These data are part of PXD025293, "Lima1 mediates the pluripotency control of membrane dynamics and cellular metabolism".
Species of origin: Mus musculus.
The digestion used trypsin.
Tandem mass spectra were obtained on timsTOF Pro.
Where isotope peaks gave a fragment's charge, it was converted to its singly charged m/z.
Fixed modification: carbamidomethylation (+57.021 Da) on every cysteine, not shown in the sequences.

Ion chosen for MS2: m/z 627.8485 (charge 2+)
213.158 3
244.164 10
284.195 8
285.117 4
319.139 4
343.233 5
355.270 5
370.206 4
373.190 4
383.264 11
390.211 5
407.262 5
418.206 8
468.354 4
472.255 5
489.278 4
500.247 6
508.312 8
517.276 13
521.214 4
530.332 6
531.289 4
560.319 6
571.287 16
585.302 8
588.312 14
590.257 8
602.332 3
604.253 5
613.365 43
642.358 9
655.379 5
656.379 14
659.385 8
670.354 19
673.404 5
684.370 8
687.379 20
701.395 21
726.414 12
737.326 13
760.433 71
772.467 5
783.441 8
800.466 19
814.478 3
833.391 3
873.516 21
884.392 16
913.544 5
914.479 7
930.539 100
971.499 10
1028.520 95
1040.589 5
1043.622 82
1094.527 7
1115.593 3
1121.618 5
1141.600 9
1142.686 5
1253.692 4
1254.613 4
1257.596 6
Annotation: 407.262 y3; 508.312 y4; 655.379 y5; 726.414 y6; 914.479 y8; 971.499 y9; 1028.520 y10; 1141.600 y11; 284.195 b3
Peptide matches:
- IIGGGMAFTFLK: confident, 98%
PTMs: none | Chemical formula: C60H95N13O14S | Error: -1.4 ppm | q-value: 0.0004 | Protein match: Phosphoglycerate kinase 1 (Pgk1, P09411) | Residues: 235-246 | Taxon: Mus musculus | Observed mass: 1253.682 Da